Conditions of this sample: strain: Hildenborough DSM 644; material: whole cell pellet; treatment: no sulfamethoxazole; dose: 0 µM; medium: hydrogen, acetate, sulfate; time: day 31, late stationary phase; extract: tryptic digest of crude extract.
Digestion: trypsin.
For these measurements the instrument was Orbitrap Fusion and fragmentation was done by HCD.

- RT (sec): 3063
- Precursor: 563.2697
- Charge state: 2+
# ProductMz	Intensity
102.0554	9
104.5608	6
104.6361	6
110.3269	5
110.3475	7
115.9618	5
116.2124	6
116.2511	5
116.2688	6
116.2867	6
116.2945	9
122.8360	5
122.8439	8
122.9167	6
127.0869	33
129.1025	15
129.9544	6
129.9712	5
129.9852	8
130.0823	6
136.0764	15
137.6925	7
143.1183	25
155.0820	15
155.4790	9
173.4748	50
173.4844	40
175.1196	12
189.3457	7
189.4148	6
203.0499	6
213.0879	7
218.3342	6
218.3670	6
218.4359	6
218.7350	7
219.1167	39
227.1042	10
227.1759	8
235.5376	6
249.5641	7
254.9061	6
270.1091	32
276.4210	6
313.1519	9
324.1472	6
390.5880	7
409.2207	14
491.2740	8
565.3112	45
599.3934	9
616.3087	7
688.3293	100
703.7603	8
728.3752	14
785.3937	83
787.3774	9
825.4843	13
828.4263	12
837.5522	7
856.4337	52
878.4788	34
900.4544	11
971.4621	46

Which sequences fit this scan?
GPDAGYGVSFR (secure)

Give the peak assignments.
a2 = 127.09; immonium Y = 136.08; b2 = 155.08; y1 = 175.12; b3 = 270.11; y3 = 409.22; y5 = 565.31; y6 = 728.38; y7 = 785.39; y8 = 856.43; y9 = 971.46

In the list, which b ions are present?
b2 and b3.